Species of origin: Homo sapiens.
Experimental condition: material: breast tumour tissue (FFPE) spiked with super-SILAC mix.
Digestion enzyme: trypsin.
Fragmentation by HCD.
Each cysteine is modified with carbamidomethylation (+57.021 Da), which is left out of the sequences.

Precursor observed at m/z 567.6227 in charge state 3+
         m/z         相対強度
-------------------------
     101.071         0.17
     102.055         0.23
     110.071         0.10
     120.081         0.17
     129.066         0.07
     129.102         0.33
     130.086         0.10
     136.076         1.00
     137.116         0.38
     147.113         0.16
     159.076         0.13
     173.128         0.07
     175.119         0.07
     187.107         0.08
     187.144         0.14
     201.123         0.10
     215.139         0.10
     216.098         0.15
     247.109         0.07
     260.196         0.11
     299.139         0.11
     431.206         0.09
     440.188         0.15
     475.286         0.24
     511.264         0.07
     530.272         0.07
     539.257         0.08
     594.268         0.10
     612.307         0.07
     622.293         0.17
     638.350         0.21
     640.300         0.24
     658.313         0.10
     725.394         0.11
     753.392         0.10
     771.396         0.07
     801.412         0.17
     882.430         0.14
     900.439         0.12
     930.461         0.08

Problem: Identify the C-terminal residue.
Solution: Lysine, written K.

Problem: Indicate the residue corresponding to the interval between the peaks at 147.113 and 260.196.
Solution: For a gap of 113.083, the match is leucine or isoleucine (L/I), with residue mass 113.084.

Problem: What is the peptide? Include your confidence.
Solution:
1. EN[Deamidated]GRVTIEYYSQLK: secure, 99%

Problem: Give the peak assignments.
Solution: 147.113 (y1) | 260.196 (y2) | 475.286 (y4) | 638.350 (y5) | 801.412 (y6) | 930.461 (y7) | 658.313 (b6) | 771.396 (b7) | 900.439 (b8) | 129.102 (y1-H2O) | 130.086 (y1-NH3) | 440.188 (b4-H2O) | 539.257 (b5-H2O) | 640.300 (b6-H2O) | 753.392 (b7-H2O) | 882.430 (b8-H2O) | 102.055 (a1) | 173.128 (internal VT-CO) | 187.144 (internal TI-CO) | 201.123 (internal VT) | 215.139 (internal TI) | 216.098 (internal SQ) | 101.071 (imm Q) | 136.076 (imm Y)

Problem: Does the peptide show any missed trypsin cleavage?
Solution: 1 (after R4).